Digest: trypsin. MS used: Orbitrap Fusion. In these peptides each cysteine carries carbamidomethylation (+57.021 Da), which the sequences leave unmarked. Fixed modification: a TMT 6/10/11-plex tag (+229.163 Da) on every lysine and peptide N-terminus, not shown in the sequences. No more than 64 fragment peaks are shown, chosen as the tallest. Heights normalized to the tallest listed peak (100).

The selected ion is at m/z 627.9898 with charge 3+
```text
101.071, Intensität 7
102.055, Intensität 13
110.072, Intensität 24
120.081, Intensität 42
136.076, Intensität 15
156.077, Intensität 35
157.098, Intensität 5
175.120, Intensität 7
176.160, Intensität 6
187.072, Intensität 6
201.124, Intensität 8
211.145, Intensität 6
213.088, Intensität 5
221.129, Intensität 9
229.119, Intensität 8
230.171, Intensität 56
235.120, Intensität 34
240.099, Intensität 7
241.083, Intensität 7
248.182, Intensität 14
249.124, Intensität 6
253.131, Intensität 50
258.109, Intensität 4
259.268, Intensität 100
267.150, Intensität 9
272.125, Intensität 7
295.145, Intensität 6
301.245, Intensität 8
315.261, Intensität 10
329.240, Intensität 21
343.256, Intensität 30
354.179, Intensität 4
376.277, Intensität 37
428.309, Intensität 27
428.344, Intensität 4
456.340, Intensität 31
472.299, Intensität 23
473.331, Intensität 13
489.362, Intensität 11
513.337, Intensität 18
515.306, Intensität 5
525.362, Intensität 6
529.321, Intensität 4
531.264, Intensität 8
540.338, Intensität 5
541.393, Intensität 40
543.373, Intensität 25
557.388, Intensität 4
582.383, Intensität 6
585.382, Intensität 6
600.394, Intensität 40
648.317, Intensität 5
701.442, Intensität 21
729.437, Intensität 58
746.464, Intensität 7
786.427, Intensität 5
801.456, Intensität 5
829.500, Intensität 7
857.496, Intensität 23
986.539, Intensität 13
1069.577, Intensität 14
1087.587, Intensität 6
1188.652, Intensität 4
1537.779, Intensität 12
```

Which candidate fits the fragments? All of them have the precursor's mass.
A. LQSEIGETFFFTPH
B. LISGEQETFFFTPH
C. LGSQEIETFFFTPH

B, which is LISGEQETFFFTPH. How many b and y ions match? 8 for A, 12 for B and 8 for C.

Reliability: firm
Fragment assignments:
- 156.077: y1
- 253.131: y2
- 354.179: y3
- 648.317: y5
- 343.256: b1
- 456.340: b2
- 543.373: b3
- 600.394: b4
- 729.437: b5
- 857.496: b6
- 986.539: b7
- 1087.587: b8
- 235.120: y2-H2O
- 525.362: b3-H2O
- 582.383: b4-H2O
- 1069.577: b8-H2O
- 315.261: a1
- 428.344: a2
- 701.442: a5
- 829.500: a6
- 187.072: int(GE)
- 201.124: int(IS)
- 221.129: int(TF-CO)
- 240.099: int(EQ-H2O)
- 249.124: int(TF)
- 258.109: int(EQ)
- 267.150: int(FF-CO)
- 295.145: int(FF)
- 101.071: Q immonium
- 102.055: E immonium
- 110.072: H immonium
- 120.081: F immonium
- 230.171: cleaved tag